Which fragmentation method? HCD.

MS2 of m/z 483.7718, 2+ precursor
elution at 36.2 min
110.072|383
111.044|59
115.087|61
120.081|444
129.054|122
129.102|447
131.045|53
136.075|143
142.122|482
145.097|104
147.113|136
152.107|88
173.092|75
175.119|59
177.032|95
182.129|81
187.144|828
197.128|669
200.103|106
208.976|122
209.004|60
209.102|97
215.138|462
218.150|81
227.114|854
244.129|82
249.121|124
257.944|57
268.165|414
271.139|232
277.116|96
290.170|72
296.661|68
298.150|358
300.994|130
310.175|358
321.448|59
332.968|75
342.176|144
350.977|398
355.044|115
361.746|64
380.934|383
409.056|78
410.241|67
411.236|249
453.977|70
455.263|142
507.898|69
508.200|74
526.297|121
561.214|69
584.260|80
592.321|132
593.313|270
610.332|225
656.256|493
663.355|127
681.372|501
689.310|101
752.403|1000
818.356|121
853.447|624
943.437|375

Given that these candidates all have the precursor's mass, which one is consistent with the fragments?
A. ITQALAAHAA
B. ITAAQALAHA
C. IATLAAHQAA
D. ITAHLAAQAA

Answer: B
b and y ions matched to peaks: 4 for A, 8 for B, 2 for C and 4 for D.

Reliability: near certain, 99%
Assignments: y2 at 227.114, y3 at 298.150, y4 at 411.236, y6 at 610.332, y7 at 681.372, y8 at 752.403, y9 at 853.447, b2 at 215.138, y2-H2O at 209.102, y6-NH3 at 593.313, b2-H2O at 197.128, b3-H2O at 268.165, a2 at 187.144, internal-TA-CO at 145.097, internal-TA at 173.092, internal-AQ at 200.103, internal-TAA at 244.129, internal-AAQ at 271.139, internal-AAQA at 342.176, immonium H at 110.072